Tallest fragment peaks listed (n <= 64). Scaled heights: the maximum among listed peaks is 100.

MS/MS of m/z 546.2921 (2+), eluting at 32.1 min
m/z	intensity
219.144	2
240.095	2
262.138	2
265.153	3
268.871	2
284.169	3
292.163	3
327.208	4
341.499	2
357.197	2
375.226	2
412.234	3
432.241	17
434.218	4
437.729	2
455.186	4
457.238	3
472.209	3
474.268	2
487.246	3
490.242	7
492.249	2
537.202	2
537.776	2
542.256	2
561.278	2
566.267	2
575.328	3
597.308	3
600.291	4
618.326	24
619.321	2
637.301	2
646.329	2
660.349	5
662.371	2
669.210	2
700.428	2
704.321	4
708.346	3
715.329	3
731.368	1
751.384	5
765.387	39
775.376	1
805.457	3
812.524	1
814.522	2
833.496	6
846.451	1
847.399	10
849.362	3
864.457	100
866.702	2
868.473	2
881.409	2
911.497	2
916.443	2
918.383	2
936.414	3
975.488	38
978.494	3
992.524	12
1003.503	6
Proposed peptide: VQVFWGLDK
Confidence: high, 99%
Mods: none
Chemical formula: C53H78N12O13
Cleavages seen: 7 of 8
From protein: V-type proton ATPase catalytic subunit A (PDIGIT_LOCUS2931, A0A9W4XRC1)
Residues: 516-524
Taxon: Periconia digitata
Cleavage: one end was not made by the enzyme
Order not fixed by the main ion series: D8-K9
Interpreted peaks:
864.457: y(7)
765.387: y(6)
975.488: y(8)-NH3
618.326: y(5)
432.241: y(4)
992.524: y(8)
490.242: int VFWG
660.349: b(5)
327.208: b(3)
457.238: b(4)-NH3
262.138: y(2)
537.776: p-NH3²⁺
474.268: b(4)
561.278: int QVFW
375.226: y(3)
846.451: y(7)-H2O

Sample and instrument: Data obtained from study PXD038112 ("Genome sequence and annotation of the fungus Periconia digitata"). Organism: Periconia digitata. Digest: trypsin. The instrument in this experiment was timsTOF Pro.